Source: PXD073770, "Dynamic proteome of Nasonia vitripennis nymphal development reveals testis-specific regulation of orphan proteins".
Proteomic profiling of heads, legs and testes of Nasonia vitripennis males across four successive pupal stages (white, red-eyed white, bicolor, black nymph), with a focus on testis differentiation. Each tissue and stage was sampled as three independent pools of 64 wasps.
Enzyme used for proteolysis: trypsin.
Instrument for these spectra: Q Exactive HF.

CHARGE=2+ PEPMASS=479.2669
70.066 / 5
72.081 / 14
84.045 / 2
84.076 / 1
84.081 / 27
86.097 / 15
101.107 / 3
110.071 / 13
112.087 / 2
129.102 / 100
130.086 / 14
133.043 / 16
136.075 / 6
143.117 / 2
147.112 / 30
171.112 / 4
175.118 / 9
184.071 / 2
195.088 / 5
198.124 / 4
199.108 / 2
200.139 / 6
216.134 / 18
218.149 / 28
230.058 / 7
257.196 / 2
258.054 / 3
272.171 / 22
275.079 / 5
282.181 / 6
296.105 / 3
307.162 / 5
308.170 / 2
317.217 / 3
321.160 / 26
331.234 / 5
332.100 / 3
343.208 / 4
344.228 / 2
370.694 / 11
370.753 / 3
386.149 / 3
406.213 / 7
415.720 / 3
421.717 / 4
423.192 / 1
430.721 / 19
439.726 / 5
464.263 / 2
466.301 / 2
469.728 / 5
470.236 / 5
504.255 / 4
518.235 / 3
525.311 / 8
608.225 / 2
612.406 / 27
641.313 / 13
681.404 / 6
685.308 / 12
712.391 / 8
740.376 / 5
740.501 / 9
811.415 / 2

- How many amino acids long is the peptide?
  Residue count: 8.

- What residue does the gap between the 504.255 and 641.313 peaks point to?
  Gap 137.058: histidine (H), residue mass 137.059.

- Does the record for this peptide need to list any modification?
  No, nothing to report.

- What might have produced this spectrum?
  RFEAHVAK (prob. 99%)

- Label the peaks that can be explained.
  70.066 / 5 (unknown)
72.081 / 14 (Imm-V)
84.045 / 2 (Imm-E-H2O)
84.076 / 1 (unknown)
84.081 / 27 (Imm-K-NH3)
86.097 / 15 (unknown)
101.107 / 3 (Imm-K)
110.071 / 13 (Imm-H)
112.087 / 2 (Imm-R-NH3)
129.102 / 100 (y_1-H2O)
130.086 / 14 (y_1-NH3)
133.043 / 16 (unknown)
136.075 / 6 (unknown)
143.117 / 2 (unknown)
147.112 / 30 (y_1)
171.112 / 4 (unknown)
175.118 / 9 (unknown)
184.071 / 2 (unknown)
195.088 / 5 (unknown)
198.124 / 4 (unknown)
199.108 / 2 (unknown)
200.139 / 6 (y_2-H2O)
216.134 / 18 (unknown)
218.149 / 28 (y_2)
230.058 / 7 (unknown)
257.196 / 2 (unknown)
258.054 / 3 (unknown)
272.171 / 22 (unknown)
275.079 / 5 (unknown)
282.181 / 6 (unknown)
296.105 / 3 (unknown)
307.162 / 5 (unknown)
308.170 / 2 (internal AHV)
317.217 / 3 (y_3)
321.160 / 26 (b_5^2)
331.234 / 5 (unknown)
332.100 / 3 (unknown)
343.208 / 4 (unknown)
344.228 / 2 (unknown)
370.694 / 11 (b_6^2)
370.753 / 3 (unknown)
386.149 / 3 (unknown)
406.213 / 7 (b_7^2)
415.720 / 3 (unknown)
421.717 / 4 (unknown)
423.192 / 1 (unknown)
430.721 / 19 (unknown)
439.726 / 5 (unknown)
464.263 / 2 (unknown)
466.301 / 2 (unknown)
469.728 / 5 (unknown)
470.236 / 5 (unknown)
504.255 / 4 (b_4)
518.235 / 3 (unknown)
525.311 / 8 (y_5)
608.225 / 2 (unknown)
612.406 / 27 (unknown)
641.313 / 13 (b_5)
681.404 / 6 (unknown)
685.308 / 12 (unknown)
712.391 / 8 (a_6)
740.376 / 5 (b_6)
740.501 / 9 (unknown)
811.415 / 2 (b_7)
Apparently also in the isolation window: SKKPALIAK (2+), giving b_2 216.134, y_3 331.234, b_3 344.228, y_6 612.406, y_7 740.501